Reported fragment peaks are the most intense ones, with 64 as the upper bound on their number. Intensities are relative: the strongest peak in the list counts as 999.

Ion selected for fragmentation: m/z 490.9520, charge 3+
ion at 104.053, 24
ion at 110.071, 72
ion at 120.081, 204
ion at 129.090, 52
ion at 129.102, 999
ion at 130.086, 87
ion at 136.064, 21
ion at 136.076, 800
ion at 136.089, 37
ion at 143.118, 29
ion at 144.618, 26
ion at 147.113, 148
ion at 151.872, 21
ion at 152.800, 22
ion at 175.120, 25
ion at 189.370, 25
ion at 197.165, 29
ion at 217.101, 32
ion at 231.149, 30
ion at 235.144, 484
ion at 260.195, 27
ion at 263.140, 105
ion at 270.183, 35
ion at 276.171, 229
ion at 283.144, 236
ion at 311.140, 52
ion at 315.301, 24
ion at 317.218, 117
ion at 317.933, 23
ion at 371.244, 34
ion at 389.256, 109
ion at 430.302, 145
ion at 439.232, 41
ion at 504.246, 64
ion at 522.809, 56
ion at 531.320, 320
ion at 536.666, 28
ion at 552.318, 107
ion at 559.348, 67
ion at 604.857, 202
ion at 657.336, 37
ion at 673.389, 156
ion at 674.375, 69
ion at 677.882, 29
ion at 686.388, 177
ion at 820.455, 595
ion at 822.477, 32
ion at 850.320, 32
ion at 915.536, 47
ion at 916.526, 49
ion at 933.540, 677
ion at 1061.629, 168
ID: VYFKIFNELGIK
Est. probability: 0.99
Mods: none; Calculated mass: 1469.8282 Da; Explained intensity: 88%; Source protein: Alpha-1,2-fucosyltransferase (Amuc_2087, B2UPL8); Measured neutral mass: 1469.834 Da; Stretches of unproven order: none
Peak assignments:
- 120.081: imm F
- 129.102: y1-18
- 130.086: y1-17
- 136.076: imm Y
- 147.113: y1
- 235.144: a2
- 260.195: y2
- 263.140: b2
- 276.171: FK internal
- 283.144: YF-28 internal
- 311.140: YF internal
- 317.218: y3
- 389.256: FKI internal
- 430.302: y4
- 439.232: YFK internal
- 504.246: IFNE internal
- 522.809: y9-17^2+
- 531.320: y9^2+
- 552.318: YFKI internal
- 559.348: y5
- 604.857: y10^2+
- 673.389: y6
- 686.388: y11^2+
- 820.455: y7
- 915.536: y8-18
- 933.540: y8
- 1061.629: y9

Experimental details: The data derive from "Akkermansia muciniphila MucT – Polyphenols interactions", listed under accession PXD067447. The material is from Akkermansia muciniphila ATCC BAA-835. The sample: strain: MucT (ATCC BAA-835); material: cells; medium: basal medium; treatment: vehicle control; time: 21 h. Digest: trypsin. MS2 spectra: HCD, acquired on Orbitrap Exploris 480.